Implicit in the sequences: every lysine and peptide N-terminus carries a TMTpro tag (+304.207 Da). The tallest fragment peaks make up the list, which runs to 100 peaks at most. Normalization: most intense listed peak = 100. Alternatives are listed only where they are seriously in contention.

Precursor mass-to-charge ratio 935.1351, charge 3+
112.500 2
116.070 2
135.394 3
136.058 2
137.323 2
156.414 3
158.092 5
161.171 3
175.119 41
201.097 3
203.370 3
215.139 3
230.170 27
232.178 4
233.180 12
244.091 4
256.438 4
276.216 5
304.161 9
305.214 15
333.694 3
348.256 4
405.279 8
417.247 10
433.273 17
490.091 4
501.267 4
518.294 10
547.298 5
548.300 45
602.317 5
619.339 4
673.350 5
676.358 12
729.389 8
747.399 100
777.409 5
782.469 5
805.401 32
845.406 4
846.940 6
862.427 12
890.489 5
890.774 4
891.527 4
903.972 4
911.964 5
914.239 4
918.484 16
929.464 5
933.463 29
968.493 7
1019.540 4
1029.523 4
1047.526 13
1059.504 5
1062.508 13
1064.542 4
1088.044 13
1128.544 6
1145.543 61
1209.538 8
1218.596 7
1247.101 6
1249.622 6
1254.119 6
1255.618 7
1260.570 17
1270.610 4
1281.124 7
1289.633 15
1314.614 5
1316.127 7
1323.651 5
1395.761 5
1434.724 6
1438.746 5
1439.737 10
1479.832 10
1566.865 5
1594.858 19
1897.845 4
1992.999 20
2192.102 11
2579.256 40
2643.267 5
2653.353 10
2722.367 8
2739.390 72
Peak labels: 175.119: y1 | 304.161: y2 | 417.247: y3 | 518.294: y4 | 619.339: y5 | 747.399: y6 | 862.427: y7 | 933.463: y8 | 1062.508: y9 | 1209.538: y10 | 1128.544: y16++ | 433.273: b1 | 548.300: b2 | 676.358: b3 | 805.401: b4 | 918.484: b5 | 1047.526: b6 | 1479.832: b7 | 1594.858: b8 | 158.092: y1-NH3 | 501.267: y4-NH3 | 602.317: y5-NH3 | 729.389: y6-H2O | 845.406: y7-NH3 | 1145.543: y10-CH4SO | 1260.570: y11-CH4SO | 2192.102: y16-CH4SO | 1029.523: b6-H2O | 1992.999: b12-CH4SO | 405.279: a1 | 777.409: a4 | 890.489: a5 | 1566.865: a8 | 929.464: prec-NH3+++ | 215.139: internal-TL | 244.091: internal-DQ | 305.214: whole tag
Proposed sequence: QDQELEKDM(+15.99)EADQTTLER
How sure: confident, 99%
Modified residues: oxidation on M9
Bond coverage: 17 of 17
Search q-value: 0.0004
Source protein: ATP-binding cassette sub-family C member 9 (Abcc9, P70170)
Protein's organism: Mus musculus
Order not fixed by the main ion series: none

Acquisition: This one is from Mus musculus. Recorded for this sample: strain: C57BL/6J; genotype: wild type; mixed in run: ages 6, 15, 24 and 30 months. Enzyme: trypsin. Measurements were performed with Orbitrap Fusion Lumos as the instrument.